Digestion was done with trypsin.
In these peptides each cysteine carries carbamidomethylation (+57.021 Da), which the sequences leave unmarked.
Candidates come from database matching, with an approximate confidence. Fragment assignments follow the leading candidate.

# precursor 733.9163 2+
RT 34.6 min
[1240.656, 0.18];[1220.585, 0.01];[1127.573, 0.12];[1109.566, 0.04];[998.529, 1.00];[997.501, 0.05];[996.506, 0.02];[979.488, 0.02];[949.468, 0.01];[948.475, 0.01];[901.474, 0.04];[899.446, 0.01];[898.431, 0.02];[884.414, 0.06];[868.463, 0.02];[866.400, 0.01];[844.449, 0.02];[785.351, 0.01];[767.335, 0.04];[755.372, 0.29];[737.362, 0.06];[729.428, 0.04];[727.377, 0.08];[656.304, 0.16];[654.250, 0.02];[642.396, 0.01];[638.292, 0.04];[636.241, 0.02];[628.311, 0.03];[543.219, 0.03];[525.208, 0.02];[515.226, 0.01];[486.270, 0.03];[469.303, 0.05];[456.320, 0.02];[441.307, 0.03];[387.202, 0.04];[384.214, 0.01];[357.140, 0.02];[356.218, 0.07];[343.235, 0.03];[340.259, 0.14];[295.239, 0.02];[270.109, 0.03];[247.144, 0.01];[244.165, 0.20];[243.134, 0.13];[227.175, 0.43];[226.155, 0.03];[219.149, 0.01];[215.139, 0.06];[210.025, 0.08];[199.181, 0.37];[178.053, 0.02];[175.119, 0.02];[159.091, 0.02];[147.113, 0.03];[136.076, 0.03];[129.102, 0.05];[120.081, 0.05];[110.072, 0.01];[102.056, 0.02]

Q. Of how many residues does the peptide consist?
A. 13 residues in total.

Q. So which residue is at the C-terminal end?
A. K, lysine.

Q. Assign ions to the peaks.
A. 147.113: y1 | 244.165: y2 | 343.235: y3 | 456.320: y4 | 642.396: y5 | 729.428: y6 | 844.449: y7 | 901.474: y8 | 998.529: y9 | 1127.573: y10 | 1240.656: y11 | 227.175: b2 | 340.259: b3 | 469.303: b4 | 129.102: y1-H2O | 226.155: y2-H2O | 1109.566: y10-H2O | 199.181: a2 | 441.307: a4 | 215.139: internal LE-CO | 243.134: internal LE | 270.109: internal PGD | 356.218: internal ILE | 357.140: internal PGDS | 387.202: internal SWL | 486.270: internal SWLV | 543.219: internal PGDSW | 656.304: internal PGDSWL | 102.056: immonium E | 159.091: immonium W

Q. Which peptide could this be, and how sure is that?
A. LILEPGDSWLVPK
How sure: 99%